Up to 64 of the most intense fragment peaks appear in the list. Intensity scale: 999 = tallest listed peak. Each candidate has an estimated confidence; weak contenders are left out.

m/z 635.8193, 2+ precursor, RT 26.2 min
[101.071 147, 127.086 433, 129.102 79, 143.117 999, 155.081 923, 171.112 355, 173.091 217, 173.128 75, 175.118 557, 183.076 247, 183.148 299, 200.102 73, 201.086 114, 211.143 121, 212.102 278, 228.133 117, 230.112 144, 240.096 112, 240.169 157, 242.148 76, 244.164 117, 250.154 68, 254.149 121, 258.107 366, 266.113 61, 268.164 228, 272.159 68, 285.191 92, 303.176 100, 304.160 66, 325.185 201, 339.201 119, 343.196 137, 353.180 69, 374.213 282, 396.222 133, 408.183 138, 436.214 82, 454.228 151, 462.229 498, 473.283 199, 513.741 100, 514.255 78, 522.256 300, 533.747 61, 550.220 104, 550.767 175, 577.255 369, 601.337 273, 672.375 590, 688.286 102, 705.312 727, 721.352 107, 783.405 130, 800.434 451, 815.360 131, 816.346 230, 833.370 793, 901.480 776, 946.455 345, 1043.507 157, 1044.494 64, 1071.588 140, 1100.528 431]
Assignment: AVGPLQQDSAER
Match probability: 99%
Calculated monoisotopic mass: 1269.6313 Da
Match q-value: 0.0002
Taxon: Nitrospira moscoviensis
Stretches of unproven order: A1-V2, S9-A10
What each peak is: 101.071 -> imm. Q | 127.086 -> GP-CO internal | 143.117 -> a2 | 155.081 -> GP internal | 171.112 -> b2 | 175.118 -> y1 | 183.148 -> PL-CO internal | 211.143 -> PL internal | 228.133 -> b3 | 242.148 -> LQ internal | 254.149 -> VGP internal | 268.164 -> GPL internal | 304.160 -> y2 | 325.185 -> b4 | 339.201 -> PLQ internal | 396.222 -> GPLQ internal | 408.183 -> y7-H2O++ | 462.229 -> y4 | 513.741 -> y9-NH3++ | 522.256 -> y9++ | 550.767 -> y10++ | 577.255 -> y5 | 688.286 -> y6-NH3 | 705.312 -> y6 | 815.360 -> y7-H2O | 816.346 -> y7-NH3 | 833.370 -> y7 | 946.455 -> y8 | 1043.507 -> y9 | 1100.528 -> y10
Probably co-isolated: EAGLTQAQVAQR, 2+, precursor 636.33. Ions: 201.086 -> b2 | 258.107 -> b3 | 303.176 -> y2 | 374.213 -> y3 | 473.283 -> y4 | 601.337 -> y5 | 672.375 -> y6 | 800.434 -> y7 | 901.480 -> y8 | 1071.588 -> y10

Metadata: Species of origin: Nitrospira moscoviensis. Conditions of this sample: run type: fraction series; strain: M-1; genome: NZ_CP011801.1; material: cells; medium: NOB mineral salts medium with nitrite; setting: membrane bioreactor, steady state; extract: soluble protein fraction, high pH reversed-phase fractionated; fraction: high pH fraction 2. Proteins were digested with trypsin. What were the spectra measured on? Q Exactive.